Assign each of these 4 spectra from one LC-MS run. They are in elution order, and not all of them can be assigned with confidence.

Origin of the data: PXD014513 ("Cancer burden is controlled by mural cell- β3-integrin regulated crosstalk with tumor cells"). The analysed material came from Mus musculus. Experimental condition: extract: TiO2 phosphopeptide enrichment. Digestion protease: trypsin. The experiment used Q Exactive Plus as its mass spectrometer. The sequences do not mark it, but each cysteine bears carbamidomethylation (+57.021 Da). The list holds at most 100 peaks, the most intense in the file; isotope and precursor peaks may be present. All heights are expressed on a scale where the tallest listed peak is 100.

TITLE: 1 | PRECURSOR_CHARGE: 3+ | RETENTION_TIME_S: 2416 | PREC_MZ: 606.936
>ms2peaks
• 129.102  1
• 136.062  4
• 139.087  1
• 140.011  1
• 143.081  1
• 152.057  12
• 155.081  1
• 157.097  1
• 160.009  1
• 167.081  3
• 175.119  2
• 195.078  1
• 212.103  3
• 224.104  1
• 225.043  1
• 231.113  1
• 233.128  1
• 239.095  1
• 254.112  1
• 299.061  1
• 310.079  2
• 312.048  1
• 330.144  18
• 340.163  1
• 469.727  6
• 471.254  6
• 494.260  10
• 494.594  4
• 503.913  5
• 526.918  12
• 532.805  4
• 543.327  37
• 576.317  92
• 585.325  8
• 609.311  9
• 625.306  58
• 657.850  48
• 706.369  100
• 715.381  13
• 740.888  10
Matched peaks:
b2 143.081
y1 175.119
b3-H3PO4 212.103
b3 310.079
y13^3+ 503.913
y10-H3PO4^2+ 532.805
y5 543.327
y11-H3PO4^2+ 576.317
y11^2+ 625.306
y12-H3PO4^2+ 657.850
y13-H3PO4^2+ 706.369
What it could be: {"AAS[+79.9663]PYSQRPAS[+79.9663]PTAVR": 0.90}

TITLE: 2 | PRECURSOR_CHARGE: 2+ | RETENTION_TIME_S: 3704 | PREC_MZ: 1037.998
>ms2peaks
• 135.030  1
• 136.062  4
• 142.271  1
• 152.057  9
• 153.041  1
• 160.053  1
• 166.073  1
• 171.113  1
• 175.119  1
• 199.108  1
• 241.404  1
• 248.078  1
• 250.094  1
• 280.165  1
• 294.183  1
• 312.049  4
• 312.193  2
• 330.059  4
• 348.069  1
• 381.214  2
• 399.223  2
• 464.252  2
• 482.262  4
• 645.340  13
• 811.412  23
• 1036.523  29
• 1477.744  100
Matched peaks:
a2 171.113
y1 175.119
b2 199.108
b3-H2O 294.183
b3 312.193
b4-H2O 381.214
b4 399.223
b5-H2O 482.262
y5 645.340
y7-H3PO4 811.412
y14-H3PO4 1477.744
What it could be: {"TPISTPVSGTPQPS[+79.9663]PMIER": 0.90}

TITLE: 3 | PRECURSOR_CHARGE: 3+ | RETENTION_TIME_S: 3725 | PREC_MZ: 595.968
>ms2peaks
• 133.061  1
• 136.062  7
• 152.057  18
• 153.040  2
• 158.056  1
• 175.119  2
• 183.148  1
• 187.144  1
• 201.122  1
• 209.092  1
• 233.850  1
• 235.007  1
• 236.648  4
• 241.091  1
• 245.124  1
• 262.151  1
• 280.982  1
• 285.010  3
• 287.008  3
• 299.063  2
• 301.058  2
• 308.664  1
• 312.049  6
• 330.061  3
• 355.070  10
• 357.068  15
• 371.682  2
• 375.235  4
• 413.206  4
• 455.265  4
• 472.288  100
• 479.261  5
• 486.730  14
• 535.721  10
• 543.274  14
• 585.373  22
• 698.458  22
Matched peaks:
y1 175.119
int. LS 201.122
b2-NH3 209.092
y4^2+ 236.648
y2-NH3 245.124
y2 262.151
b6-H3PO4^2+ 308.664
y3 375.235
y4-NH3 455.265
y4 472.288
b5-H3PO4 479.261
b10-H2O^2+ 535.721
y5 585.373
y6 698.458
What it could be: {"QPAS[+79.9663]LHGSTELLPLSR": 0.75, "QPASLHGS[+79.9663]TELLPLSR": 0.10}
These differ only in where the modification sits.

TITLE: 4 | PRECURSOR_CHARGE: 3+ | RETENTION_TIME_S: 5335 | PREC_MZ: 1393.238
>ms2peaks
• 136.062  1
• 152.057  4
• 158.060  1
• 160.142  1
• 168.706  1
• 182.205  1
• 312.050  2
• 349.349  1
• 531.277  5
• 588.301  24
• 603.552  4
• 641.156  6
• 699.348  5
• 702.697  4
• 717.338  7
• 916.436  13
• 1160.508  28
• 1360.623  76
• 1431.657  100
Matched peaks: no assignments
What it could be: unassigned